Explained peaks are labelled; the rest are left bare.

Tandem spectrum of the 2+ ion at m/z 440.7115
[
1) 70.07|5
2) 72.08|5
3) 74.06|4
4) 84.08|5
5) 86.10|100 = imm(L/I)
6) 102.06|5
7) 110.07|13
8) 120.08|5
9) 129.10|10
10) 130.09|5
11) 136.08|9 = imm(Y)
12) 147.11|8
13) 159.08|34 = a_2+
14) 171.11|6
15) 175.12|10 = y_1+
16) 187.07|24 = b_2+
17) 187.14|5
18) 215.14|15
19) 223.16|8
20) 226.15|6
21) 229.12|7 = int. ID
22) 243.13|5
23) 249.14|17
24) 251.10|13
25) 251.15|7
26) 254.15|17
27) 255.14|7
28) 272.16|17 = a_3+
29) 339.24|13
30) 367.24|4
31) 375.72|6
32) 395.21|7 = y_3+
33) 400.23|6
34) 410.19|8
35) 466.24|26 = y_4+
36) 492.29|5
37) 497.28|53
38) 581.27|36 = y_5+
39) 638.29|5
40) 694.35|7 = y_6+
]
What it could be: {"DAIDAGYR": 0.98}
Modifications: none
Error: -0.2 ppm
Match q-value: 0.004
Protein match: NADP-dependent oxidoreductase domain-containing protein (PSYICH_LOCUS1266, A0A9P0CCY1)
Position in protein: 35-42
Organism: Psylliodes chrysocephalus
Precursor neutral mass: 879.408 Da
Residues whose order the peaks leave open: D1-A2, G6-Y7

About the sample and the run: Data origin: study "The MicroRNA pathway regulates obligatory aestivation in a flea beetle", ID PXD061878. Origin (species): Psylliodes chrysocephalus. Recorded for this sample: material: whole body, adult females (pool of 4). Digestion: trypsin. Tandem mass spectra were obtained on Q Exactive by means of HCD fragmentation.